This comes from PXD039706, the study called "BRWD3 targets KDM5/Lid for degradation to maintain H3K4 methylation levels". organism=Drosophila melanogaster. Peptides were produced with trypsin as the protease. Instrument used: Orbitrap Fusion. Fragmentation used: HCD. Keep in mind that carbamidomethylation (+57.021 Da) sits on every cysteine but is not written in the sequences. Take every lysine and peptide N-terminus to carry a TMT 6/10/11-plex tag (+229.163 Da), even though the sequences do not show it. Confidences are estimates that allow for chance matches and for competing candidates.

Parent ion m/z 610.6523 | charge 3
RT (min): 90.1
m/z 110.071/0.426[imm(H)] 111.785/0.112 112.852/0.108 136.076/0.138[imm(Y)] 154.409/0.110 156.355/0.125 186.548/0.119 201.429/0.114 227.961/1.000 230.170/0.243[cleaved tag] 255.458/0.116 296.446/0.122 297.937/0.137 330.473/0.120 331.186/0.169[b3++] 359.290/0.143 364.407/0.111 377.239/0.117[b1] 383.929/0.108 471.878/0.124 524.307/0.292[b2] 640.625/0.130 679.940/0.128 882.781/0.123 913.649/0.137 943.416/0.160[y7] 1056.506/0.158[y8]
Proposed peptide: FFHLIYEEEFAR, 90%
Modifications: only the fixed ones | Mass error: -0.0 ppm | Stretches of unproven order: Y6-R12